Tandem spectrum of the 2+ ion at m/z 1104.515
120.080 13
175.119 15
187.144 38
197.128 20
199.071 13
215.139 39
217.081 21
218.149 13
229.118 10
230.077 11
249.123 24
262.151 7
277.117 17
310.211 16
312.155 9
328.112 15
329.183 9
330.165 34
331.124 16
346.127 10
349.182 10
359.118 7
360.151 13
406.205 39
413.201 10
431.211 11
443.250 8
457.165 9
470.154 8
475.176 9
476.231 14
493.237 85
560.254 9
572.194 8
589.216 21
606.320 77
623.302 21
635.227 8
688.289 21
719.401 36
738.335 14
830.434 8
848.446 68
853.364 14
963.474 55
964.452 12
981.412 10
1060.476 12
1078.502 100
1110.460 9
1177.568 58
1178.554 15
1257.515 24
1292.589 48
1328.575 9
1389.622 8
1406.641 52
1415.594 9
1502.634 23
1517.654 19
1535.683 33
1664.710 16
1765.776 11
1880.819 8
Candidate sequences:
1) LTLDTEENDVDDEILSGSSR: 99%
Mods: none; Bond coverage: 17 of 19; Measured neutral mass: 2207.015 Da; Stretches of unproven order: L1-T2, L3-D4
Explained peaks: 175.119 [y1], 262.151 [y2], 349.182 [y3], 406.205 [y4], 493.237 [y5], 606.320 [y6], 719.401 [y7], 848.446 [y8], 963.474 [y9], 1078.502 [y10], 1177.568 [y11], 1292.589 [y12], 1406.641 [y13], 1535.683 [y14], 1664.710 [y15], 1765.776 [y16], 215.139 [b2], 443.250 [b4], 830.434 [y8-H2O], 1389.622 [y13-NH3], 197.128 [b2-H2O], 310.211 [b3-H2O], 187.144 [a2], 199.071 [internal DT-H2O], 217.081 [internal DT], 229.118 [internal LD], 230.077 [internal ND], 312.155 [internal TLD-H2O], 328.112 [internal DTE-H2O], 330.165 [internal TLD], 346.127 [internal DTE], 359.118 [internal END], 431.211 [internal TLDT]
Likely interfering peptide: EFTDNVSSAFEQDDFEEAK [z=2] - 218.149 [y2], 277.117 [b2], 476.231 [y4], 623.302 [y5], 738.335 [y6], 981.412 [y8], 1110.460 [y9], 1415.594 [y12], 1502.634 [y13]

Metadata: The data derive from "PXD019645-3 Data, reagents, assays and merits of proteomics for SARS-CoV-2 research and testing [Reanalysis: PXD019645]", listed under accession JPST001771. Sample conditions: material: cells. Digestion enzyme: trypsin. Mass spectrometer: Orbitrap Fusion Lumos.